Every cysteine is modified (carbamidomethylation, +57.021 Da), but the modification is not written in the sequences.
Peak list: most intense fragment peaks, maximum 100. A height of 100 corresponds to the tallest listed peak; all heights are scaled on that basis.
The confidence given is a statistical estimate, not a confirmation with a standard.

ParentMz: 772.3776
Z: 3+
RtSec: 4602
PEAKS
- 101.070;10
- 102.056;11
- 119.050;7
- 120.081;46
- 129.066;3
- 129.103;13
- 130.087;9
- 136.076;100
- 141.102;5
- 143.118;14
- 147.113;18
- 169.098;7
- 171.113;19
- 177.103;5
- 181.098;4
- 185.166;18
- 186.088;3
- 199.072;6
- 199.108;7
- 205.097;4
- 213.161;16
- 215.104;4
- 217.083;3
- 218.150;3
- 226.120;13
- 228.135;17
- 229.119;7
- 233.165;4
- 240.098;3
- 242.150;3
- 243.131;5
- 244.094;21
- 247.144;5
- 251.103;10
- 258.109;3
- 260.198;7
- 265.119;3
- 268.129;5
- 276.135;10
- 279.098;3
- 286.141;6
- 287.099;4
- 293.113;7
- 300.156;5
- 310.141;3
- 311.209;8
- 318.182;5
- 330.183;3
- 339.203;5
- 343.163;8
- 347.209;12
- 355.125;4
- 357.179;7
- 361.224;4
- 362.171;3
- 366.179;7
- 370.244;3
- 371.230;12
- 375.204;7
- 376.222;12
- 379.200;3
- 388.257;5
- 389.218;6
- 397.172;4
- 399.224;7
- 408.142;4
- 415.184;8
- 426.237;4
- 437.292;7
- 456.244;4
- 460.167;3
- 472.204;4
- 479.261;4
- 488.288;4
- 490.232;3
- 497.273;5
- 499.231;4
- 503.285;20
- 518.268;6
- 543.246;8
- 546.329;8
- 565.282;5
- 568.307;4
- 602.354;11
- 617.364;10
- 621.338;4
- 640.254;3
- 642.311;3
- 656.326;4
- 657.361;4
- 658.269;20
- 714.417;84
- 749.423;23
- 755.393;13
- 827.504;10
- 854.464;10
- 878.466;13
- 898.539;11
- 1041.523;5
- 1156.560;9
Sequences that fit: {"VAGFIEPTSEQDYEFVDQIK": "99%"}
PTMs: none
Formula: C105H155N23O36
Mass error: +4.5 ppm
Share of listed intensity explained: 50%
Bond coverage: 13 of 19
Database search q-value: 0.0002
Residues whose order the peaks leave open: V1-A2, E6-Q11
Explained peaks: 147.113 (y1), 260.198 (y2), 388.257 (y3), 503.285 (y4), 602.354 (y5), 749.423 (y6), 878.466 (y7), 1041.523 (y8), 1156.560 (y9), 171.113 (b2), 228.135 (b3), 375.204 (b4), 488.288 (b5), 129.103 (y1-H2O), 130.087 (y1-NH3), 370.244 (y3-H2O), 371.230 (y3-NH3), 143.118 (a2), 347.209 (a4), 268.129 (PTS-H2O internal), 276.135 (AGF internal), 286.141 (PTS internal), 318.182 (GFI internal), 343.163 (VDQ internal), 357.179 (DQI internal), 362.171 (FVD internal), 389.218 (AGFI internal), 408.142 (DYE internal), 415.184 (EPTS internal), 456.244 (VDQI internal), 460.167 (SEQD internal), 490.232 (FVDQ internal), 543.246 (PTSEQ internal), 658.269 (PTSEQD internal), 102.056 (imm. E), 120.081 (imm. F), 136.076 (imm. Y)

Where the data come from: Conditions of this sample: organism: Treponema sp. T19; material: cell pellet. Enzyme: trypsin. Spectra from Q Exactive.